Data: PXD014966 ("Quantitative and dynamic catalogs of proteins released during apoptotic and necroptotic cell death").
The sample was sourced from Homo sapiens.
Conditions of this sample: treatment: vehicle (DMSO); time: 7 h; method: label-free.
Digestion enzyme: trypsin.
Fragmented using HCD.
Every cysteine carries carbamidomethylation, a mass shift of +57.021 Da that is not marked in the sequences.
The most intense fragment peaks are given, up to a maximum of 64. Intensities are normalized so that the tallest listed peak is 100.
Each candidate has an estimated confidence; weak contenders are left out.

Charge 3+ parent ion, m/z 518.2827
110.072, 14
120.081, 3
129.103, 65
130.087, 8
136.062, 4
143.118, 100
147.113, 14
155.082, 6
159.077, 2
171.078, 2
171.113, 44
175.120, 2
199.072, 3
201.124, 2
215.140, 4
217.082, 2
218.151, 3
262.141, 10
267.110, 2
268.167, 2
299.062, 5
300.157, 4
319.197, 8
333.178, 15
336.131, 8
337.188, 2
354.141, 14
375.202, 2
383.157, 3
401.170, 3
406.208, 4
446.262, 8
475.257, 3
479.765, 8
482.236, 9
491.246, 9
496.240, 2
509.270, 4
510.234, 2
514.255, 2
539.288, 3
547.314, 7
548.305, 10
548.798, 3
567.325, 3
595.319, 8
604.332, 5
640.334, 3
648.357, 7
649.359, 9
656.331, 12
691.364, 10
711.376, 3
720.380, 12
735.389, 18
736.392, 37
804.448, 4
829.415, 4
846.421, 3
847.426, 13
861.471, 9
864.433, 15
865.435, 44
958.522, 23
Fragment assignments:
| m/z | ion |
|---|---|
| 147.11 | y1 +K |
| 218.15 | y2 +A |
| 319.20 | y3 +T |
| 491.25 | y5 +GD |
| 604.33 | y6 +I |
| 691.36 | y7 +S |
| 804.45 | y8 +L |
| 861.47 | y9 +G |
| 958.52 | y10 +P |
| 479.77 | y10^2 |
| 656.33 | y13^2 +SEH |
| 720.38 | y14^2 +K |
| 595.32 | b5 |
| 375.20 | b7^2 +PG |
| 475.26 | b9^2 +LS |
| 129.10 | y1-H2O |
| 130.09 | y1-NH3 |
| 201.12 | y2-NH3 |
| 539.29 | y11-H2O^2 |
| 711.38 | y14-H2O^2 |
| 567.33 | a5 |
| 268.17 | PGL internal |
| 336.13 | SEH-H2O internal |
| 354.14 | SEH internal |
| 482.24 | KSEH internal |
| 110.07 | Imm-H |
Matches: {"IKSEHPGLSIGDTAK": "confident, 99%"}
Modified residues: none
Chemical formula: C67H113N19O23
Precursor error: +0.4 ppm
Share of listed intensity explained: 39%
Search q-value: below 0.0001
Protein match: High mobility group protein B2 (HMGB2, P26583)
Species: Homo sapiens
Observed mass: 1551.826 Da
Residues the ladder does not order: S3-H5, G11-D12
Looks chimeric with: GLESTTLADK, charge 2, m/z 517.77; its peaks: b2 171.11, y2 262.14, b3 300.16, y3 333.18, y4 446.26, y5 547.31, y6 648.36, y7 735.39, y8 864.43